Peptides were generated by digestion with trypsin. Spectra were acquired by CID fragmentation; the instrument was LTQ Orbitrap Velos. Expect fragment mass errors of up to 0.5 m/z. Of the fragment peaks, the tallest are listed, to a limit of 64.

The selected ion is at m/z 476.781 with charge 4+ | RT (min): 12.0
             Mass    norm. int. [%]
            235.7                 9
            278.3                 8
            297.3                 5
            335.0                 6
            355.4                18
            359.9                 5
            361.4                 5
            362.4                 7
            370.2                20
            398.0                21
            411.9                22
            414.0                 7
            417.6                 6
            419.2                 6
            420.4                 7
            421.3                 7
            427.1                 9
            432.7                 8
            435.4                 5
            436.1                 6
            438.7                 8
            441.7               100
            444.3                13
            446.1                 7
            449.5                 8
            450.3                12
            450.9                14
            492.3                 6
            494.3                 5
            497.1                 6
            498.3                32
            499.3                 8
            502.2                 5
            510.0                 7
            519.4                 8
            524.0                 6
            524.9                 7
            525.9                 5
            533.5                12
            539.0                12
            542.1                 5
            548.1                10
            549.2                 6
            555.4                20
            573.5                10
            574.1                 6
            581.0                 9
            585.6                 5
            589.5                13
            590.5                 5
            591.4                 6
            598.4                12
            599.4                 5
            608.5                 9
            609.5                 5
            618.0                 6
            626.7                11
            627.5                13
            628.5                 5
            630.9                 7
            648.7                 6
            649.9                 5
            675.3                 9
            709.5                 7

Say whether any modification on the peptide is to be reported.
Yes, it carries a heavy SILAC label on R2, a SILAC label on K15 and a SILAC label on K18.

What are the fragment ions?
y3 362.4
y5 608.5
y12^2 626.7
y13^2 675.3
y13^3 450.9
b3 361.4
b4 498.3
b5 555.4
b5^2 278.3
b8^2 411.9
b10^2 519.4
b11^2 548.1
b11-18^2 539.0
b7^2 or y6^2 355.4
b12-18^2 or y11-18^2 589.5
y11^2 or b12^2 598.4
b4 M+1 499.3

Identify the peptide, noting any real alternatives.
VR[+6.0201]VHGPGIQSGTTNK[+4.0251]PNK[+4.0251] (confidence 0.99)

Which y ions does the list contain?
y3, y5, y12 and y13.

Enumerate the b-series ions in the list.
b3, b4, b5, b8, b10 and b11.

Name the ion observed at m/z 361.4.
The peak at m/z 361.4 belongs to b3, i.e. the first 3 residues (VRV), charge 1+.